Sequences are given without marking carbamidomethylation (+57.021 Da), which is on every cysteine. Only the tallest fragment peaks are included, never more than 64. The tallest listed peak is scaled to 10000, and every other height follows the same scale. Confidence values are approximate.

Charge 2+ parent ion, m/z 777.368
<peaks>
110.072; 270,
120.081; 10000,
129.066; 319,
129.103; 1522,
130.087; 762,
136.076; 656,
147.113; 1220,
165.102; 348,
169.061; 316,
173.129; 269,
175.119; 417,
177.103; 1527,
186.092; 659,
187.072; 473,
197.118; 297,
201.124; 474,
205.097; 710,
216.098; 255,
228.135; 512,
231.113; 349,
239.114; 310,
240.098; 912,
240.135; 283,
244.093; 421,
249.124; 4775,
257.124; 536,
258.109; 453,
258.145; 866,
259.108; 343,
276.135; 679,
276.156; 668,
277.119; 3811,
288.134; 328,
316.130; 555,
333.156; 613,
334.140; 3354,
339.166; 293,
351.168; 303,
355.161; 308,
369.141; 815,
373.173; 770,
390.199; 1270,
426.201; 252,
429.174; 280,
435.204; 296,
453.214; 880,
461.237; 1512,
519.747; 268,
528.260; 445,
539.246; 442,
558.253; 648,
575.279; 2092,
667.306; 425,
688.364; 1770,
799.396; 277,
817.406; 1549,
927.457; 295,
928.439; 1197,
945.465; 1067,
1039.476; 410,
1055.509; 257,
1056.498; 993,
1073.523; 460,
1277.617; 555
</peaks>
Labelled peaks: -
Likeliest peptide: no peptide assigned
Neutral mass: 1552.721 Da

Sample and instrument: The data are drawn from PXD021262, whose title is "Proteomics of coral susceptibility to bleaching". The sample: organism: Montipora capitata; material: coral tissue and skeletal matrix. Peptides were produced with trypsin as the protease. Instrument and fragmentation method: Q Exactive, HCD.